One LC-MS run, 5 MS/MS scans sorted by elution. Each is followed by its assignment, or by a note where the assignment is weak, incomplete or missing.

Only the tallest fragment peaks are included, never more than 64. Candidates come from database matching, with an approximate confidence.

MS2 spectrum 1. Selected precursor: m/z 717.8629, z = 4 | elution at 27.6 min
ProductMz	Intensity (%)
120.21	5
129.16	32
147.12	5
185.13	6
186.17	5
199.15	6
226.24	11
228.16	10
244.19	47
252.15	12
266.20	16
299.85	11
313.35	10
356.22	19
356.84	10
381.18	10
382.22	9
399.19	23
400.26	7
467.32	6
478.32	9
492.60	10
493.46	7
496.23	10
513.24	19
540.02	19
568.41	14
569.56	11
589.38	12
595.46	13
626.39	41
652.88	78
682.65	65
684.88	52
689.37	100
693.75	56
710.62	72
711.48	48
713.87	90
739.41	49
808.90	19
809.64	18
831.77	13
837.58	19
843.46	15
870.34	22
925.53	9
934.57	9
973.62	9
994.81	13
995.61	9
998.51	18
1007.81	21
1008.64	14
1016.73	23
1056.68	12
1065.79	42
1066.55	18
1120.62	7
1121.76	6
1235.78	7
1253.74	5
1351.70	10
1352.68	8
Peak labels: y1 +K (147.12); y2 +P (244.19); y8 (925.53); y12 (1351.70); y14²⁺ +HK (808.90); y17²⁺ +ETV (973.62); y19²⁺ +PS (1065.79); y19³⁺ (710.62); y22²⁺ +NLL (1235.78); b3 +FNH (399.19); b4 +N (513.24); b5 +L (626.39); b6 +L (739.41); y1-H2O (129.16); y2-H2O (226.24); y12-H3PO4 (1253.74); y15-H3PO4²⁺ (809.64); y19-H2O²⁺ (1056.68); b3-H2O (381.18); b4-NH3 (496.23); y14³⁺ or y15-H3PO4³⁺ (540.02); precursor-H3PO4⁴⁺ (693.75); b3 iso1 (400.26); y12 iso1 (1352.68)
Top hit: FNHNLLPSETVHKPELSSKTPTS[+79.9663]PK
ID confidence: 75%
Runners-up: FNHNLLPSETVHKPELSSKT[+79.9663]PTSPK, 10%
The doubt is over which residue is modified.

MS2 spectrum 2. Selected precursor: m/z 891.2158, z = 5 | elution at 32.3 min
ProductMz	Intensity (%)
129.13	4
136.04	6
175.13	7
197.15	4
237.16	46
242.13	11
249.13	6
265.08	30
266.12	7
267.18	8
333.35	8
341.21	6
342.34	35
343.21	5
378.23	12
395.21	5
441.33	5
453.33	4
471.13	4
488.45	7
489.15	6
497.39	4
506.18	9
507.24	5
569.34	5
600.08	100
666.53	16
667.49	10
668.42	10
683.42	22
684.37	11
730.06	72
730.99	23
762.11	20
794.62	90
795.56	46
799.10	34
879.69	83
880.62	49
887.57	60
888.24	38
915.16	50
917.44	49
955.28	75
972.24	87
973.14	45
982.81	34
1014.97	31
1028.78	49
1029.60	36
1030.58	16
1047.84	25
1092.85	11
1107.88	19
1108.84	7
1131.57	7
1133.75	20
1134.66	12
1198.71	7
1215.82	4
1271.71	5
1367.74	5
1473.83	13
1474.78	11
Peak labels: y1 +R (175.13); y3 +AS (333.35); y6 +PPR (683.42); y6²⁺ (342.34); y31³⁺ (1107.88); b2 +TY (265.08); b3 +L (378.23); b9 (1131.57); b13²⁺ (762.11); b20³⁺ (799.10); b24³⁺ (917.44); y5-NH3 (569.34); a2 (237.16); b25³⁺ or b16²⁺ (955.28); b19²⁺ or b31³⁺ (1133.75); precursor-H2O⁵⁺ (887.57); immonium Y (136.04); y6 iso1 (684.37)
Top hit: TYLQ[+0.9840]QHEETPASHEKEGYHQLNAGIEGCCSGIQEPPRASR
ID confidence: 30%
Runners-up: TYLQQ[+0.9840]HEETPASHEKEGYHQLNAGIEGCCSGIQEPPRASR, 25%; TYLQQHEETPASHEKEGYHQLNAGIEGCCSGIQEPPRASR isolated at M+1, 25%

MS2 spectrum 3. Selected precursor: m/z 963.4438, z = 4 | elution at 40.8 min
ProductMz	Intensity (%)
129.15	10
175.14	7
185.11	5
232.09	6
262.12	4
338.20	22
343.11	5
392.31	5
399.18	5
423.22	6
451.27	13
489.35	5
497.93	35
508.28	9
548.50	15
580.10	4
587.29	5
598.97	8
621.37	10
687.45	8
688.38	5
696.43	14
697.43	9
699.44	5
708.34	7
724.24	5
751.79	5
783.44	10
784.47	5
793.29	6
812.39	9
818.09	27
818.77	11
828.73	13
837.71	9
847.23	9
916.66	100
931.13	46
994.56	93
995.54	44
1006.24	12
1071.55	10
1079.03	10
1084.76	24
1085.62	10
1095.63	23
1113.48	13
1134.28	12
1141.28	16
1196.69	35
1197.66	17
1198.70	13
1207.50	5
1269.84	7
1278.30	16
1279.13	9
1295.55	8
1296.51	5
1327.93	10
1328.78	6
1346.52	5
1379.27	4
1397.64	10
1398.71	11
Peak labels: y1 +R (175.14); y2 +S (262.12); y3 +H (399.18); y6 +PSL (696.43); y7 +S (783.44); y7²⁺ (392.31); y9 +PN (994.56); y9²⁺ (497.93); y10 +T (1095.63); y10²⁺ (548.50); y11 +T (1196.69); y11²⁺ (598.97); y13 +CV (1398.71); y22²⁺ (1079.03); b3 +AEH (338.20); b4 +L (451.27); b5 +G (508.28); b6 +L (621.37); b7 +S (708.34); b14 (1397.64); b14²⁺ (699.44); b24²⁺ (1141.28); b26³⁺ +NG (818.09); b27²⁺ +C (1278.30); b28²⁺ +V (1327.93); a4 (423.22); b23²⁺ or b34³⁺ (1084.76); y23-H2O²⁺ or y35³⁺ (1134.28); y7 iso1 (784.47); y9 iso1 (995.54); y11 iso1 (1197.66)
Top hit: AEHLGLSGADSDEDPAKSASGGDLNGCVTTPNSPSLHSR isolated at M+1
ID confidence: 50%
Runners-up: AEHLGLSGADSDEDPAKSASGGDLN[+0.9840]GCVTTPNSPSLHSR, 20%
The 1 Da shift has two readings: isotope or deamidation.

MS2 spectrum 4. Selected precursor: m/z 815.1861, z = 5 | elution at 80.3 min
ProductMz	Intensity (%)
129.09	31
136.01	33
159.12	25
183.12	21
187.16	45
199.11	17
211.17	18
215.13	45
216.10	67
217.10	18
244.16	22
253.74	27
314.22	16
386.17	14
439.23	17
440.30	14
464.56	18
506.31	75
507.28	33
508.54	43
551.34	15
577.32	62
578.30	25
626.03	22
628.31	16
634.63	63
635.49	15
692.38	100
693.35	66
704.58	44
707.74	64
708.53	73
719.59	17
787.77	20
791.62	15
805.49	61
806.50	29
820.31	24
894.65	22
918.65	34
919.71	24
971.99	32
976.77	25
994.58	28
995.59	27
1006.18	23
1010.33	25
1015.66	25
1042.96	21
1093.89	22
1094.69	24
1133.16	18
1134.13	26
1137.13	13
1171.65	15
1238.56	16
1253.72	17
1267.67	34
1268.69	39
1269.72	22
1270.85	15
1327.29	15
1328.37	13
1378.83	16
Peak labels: y4 (506.31); y4²⁺ (253.74); y5 +A (577.32); y6 +D (692.38); y7 +L (805.49); y8 +L (918.65); y9 +P (1015.66); y9²⁺ (508.54); y29³⁺ (1093.89); b2 +SQ (216.10); b5 +STF (551.34); b10 (1171.65); y2-H2O (244.16); b2-NH3 (199.11); b4-H2O (386.17); immonium Y (136.01); immonium W (159.12); y4 iso1 (507.28); y5 iso1 (578.30); y7 iso1 (806.50); y8 iso1 (919.71)
Top hit: SQSTFQLYSEAEREASWSEDRPGTPESPLLDAPFSR isolated at M+1
ID confidence: 90%
Elemental formula: C177H264N48O63

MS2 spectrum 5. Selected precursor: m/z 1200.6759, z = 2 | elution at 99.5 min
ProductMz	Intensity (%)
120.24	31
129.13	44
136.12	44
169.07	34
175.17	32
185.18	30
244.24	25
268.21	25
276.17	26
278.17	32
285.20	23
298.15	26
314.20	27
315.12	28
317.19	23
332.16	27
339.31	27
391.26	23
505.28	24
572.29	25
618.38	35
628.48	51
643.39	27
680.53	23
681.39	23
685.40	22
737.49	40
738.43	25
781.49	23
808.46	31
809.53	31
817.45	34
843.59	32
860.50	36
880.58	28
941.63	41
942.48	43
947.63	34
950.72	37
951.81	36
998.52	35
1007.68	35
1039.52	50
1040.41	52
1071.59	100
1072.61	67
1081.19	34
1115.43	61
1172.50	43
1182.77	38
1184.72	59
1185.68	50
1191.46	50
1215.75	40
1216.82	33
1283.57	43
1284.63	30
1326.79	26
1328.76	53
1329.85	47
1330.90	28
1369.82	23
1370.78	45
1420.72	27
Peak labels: y1 +R (175.17); y3 +CL (391.26); y5 +VQ (618.38); y9 (1071.59); y10 +I (1184.72); y11 +V (1283.57); y12 +H (1420.72); y19²⁺ (1115.43); b3 +GLP (268.21); b7 (737.49); b11 (1215.75); b12 +I (1328.76); precursor-H2O²⁺ (1191.46); y9 iso1 (1072.61); y10 iso1 (1185.68); b11 iso1 (1216.82); y11 iso1 (1284.63); b12 iso1 (1329.85)
Top hit: GLPLKEVLEHVIPELNVQCLR isolated at M+1
ID confidence: 95%
Elemental formula: C108H183N29O30S

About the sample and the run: The sample originates from Mus musculus. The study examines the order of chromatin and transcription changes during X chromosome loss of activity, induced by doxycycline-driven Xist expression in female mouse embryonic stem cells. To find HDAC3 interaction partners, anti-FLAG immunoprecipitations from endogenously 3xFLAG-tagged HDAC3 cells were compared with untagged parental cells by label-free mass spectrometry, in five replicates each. Experimental condition: strain: TX1072 female embryonic stem cell line or derived clone; material: embryonic stem cell nuclear extract; extract: anti-FLAG immunoprecipitation, on-bead digest. Cleavage enzyme: trypsin. Note that the data were acquired on Orbitrap Fusion with HCD fragmentation. Fragment tolerance: 0.5 m/z.